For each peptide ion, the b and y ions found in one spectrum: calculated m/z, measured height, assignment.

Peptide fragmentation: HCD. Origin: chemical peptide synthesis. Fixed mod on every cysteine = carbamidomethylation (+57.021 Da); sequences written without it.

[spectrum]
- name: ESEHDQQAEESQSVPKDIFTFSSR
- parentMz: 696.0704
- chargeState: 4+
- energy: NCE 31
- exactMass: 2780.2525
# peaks
175.119 <15> = y1
217.082 <6> = b2
248.629 <3> = y4²⁺
262.151 <7> = y2
299.153 <4> = y5²⁺
346.124 <12> = b3
349.183 <44> = y3
363.638 <5> = b6²⁺
372.687 <3> = y6²⁺
427.667 <20> = b7²⁺
463.186 <21> = b8²⁺
483.183 <6> = b4
496.251 <63> = y4
527.707 <13> = b9²⁺
550.790 <10> = y9²⁺
592.229 <6> = b10²⁺
597.299 <79> = y5
598.210 <16> = b5
599.317 <97> = y10²⁺
635.745 <3> = b11²⁺
648.851 <10> = y11²⁺
692.367 <22> = y12²⁺
726.269 <32> = b6
743.290 <12> = b13²⁺
744.367 <52> = y6
756.396 <12> = y13²⁺
799.912 <49> = y14²⁺
854.328 <26> = b7
857.452 <21> = y7
864.434 <44> = y15²⁺
925.365 <28> = b8
928.955 <35> = y16²⁺
962.911 <11> = b17²⁺
964.473 <22> = y17²⁺
972.479 <35> = y8
1054.407 <15> = b9
1100.573 <6> = y9
1183.450 <6> = b10
1197.626 <100> = y10
1296.695 <4> = y11
1383.727 <5> = y12
1584.641 <4> = b14

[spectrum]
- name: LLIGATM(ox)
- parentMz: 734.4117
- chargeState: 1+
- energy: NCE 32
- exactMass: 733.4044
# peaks
166.053 <45> = y1
227.175 <42> = b2
267.101 <100> = y2
338.138 <18> = y3
340.259 <4> = b3
395.159 <26> = y4
397.281 <9> = b4
468.318 <8> = b5
508.244 <34> = y5
569.366 <5> = b6
621.328 <3> = y6

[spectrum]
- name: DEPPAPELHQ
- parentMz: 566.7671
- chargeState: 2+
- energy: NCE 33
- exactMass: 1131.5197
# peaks
147.076 <12> = y1
245.077 <11> = b2
284.135 <8> = y2
312.161 <3> = y5²⁺
342.130 <1> = b3
396.206 <15> = y7²⁺
397.219 <4> = y3
444.732 <100> = y8²⁺
623.315 <14> = y5
694.352 <4> = y6
791.405 <15> = y7
888.457 <6> = y8